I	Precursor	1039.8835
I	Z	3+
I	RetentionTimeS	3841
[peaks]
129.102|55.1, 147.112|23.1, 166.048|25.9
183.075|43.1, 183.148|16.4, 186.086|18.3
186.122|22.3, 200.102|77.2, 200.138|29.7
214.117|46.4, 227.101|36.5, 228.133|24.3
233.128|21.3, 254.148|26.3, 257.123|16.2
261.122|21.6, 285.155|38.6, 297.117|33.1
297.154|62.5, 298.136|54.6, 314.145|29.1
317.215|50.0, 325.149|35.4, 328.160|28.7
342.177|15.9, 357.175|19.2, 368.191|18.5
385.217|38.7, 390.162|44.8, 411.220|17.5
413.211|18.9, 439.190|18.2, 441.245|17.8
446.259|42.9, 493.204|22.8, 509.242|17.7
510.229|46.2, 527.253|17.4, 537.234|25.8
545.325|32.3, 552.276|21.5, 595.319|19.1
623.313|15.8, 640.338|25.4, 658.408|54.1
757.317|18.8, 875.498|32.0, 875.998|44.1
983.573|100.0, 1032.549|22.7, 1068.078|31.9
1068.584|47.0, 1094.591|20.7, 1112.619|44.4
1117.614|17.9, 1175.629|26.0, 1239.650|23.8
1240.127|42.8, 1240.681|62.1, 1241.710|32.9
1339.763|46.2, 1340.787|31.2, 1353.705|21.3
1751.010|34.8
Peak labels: y1 (147.112) | y3 (317.215) | y4 (446.259) | y5 (545.325) | y6 (658.408) | y9 (983.573) | y10 (1112.619) | y12 (1339.763) | y16++ (875.498) | y19++ (1032.549) | y20++ (1068.078) | y21++ (1117.614) | y23++ (1239.650) | b2 (200.102) | b3 (257.123) | b4 (314.145) | b5 (413.211) | b6 (527.253) | b7 (640.338) | y1-H2O (129.102) | y10-H2O (1094.591) | b2-NH3 (183.075) | b4-NH3 (297.117) | b6-H2O (509.242) | b6-NH3 (510.229) | b7-NH3 (623.313) | a5 (385.217) | int. QG (186.086) | int. VN-CO (186.122) | int. NI-CO (200.138) | int. VN (214.117) | int. PE (227.101) | int. NI (228.133) | int. PEA (298.136) | int. GGVN (328.160) | int. QGGV (342.177) | int. NIE (357.175) | int. PEAI (411.220) | y16++ 13C (875.998) | y20++ 13C (1068.584)
Likeliest peptide: AQGGVNIEDVAAENPEAIVKEPIDIVEGIK
Conf.: 99%
Mods: none | Molecular formula: C136H225N35O48 | Theoretical neutral mass: 3116.6241 Da | Bonds covered: 18 of 29 | Protein: Succinate--CoA ligase [ADP-forming] subunit beta, mitochondrial (Sucla2, Q9Z2I9) | Residues: 186-215 | Residues the ladder does not order: A1-Q2, E8-D9, A12-N14, P15-I18, V19-K20, P22-D24, G28-I29

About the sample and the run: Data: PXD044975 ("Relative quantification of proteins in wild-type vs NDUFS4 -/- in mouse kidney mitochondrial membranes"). The biological material was derived from Mus musculus. The sample: material: kidney mitochondrial membranes; genotype: Ndufs4 knockout (-/-); health: Leigh syndrome model; time: age 4-5 weeks. The protease here was trypsin. The instrument in this experiment was Q Exactive HF; ions were fragmented by HCD.